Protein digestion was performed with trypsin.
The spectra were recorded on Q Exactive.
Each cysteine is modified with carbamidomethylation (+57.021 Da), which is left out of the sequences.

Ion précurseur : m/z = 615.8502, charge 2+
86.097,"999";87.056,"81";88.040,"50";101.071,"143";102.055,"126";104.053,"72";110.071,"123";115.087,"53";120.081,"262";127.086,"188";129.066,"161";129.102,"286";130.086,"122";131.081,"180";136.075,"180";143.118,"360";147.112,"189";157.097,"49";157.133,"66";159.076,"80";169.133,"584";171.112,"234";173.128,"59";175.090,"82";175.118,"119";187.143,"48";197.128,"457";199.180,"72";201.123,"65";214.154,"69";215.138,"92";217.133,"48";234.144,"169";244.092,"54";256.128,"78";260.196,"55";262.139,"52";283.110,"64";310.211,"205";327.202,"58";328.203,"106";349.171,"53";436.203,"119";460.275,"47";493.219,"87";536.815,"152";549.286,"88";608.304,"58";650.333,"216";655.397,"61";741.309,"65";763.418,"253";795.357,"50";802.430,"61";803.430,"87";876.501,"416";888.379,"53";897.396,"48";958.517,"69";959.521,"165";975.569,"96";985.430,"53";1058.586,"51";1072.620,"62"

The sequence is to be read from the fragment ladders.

The neutral mass calculated from the precursor m/z 615.8502 and charge 2+ is 1229.686 Da.

For the y series, read from the C-terminus and start from water plus a proton (19.018):
y1 147.112: +128.094 = K
y2 234.144: +87.032 = S
y3 349.171: +115.027 = D
y4 436.203: +87.032 = S
y5 549.286: +113.083 = L/I
y6 650.333: +101.047 = T
y7 763.418: +113.085 = L/I
y8 876.501: +113.083 = L/I
y9 975.569: +99.068 = V
y10 1072.620: +97.051 = P
Interval from the last y ion to the full peptide (MH+): 158.07 = maybe A + S, or G + T; order not shown

From a start of one proton (1.007), the b ions read from the N-terminal end:
b2 159.076: +158.069 = maybe A + S, or G + T; order not shown
b3 256.128: +97.052 = P

That gives [158.069]PVLLTLSDSK; these steps do not settle the rest. L is written for L/I.

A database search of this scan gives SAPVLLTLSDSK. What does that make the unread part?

Gap 158.069 -> SA (158.069)
The peptide's calculated mass is 1229.687 Da.

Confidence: confident, 99%
Explained peaks: immonium L/I 86.097, immonium D 88.040, y1-H2O 129.102, y1-NH3 130.086, a2 131.081, y1 147.112, b2 159.076, y2 234.144, b3 256.128, PVL internal 310.211, y3 349.171, y4 436.203, y10++ 536.815, y5 549.286, y6 650.333, y7 763.418, y8 876.501, y9 975.569, y10 1072.620
Probably co-isolated: GIVGVENVAELK (2+, m/z 614.35): b2 171.112, y2 260.196, b4 327.202, y4 460.275, y7 802.430, y9 958.517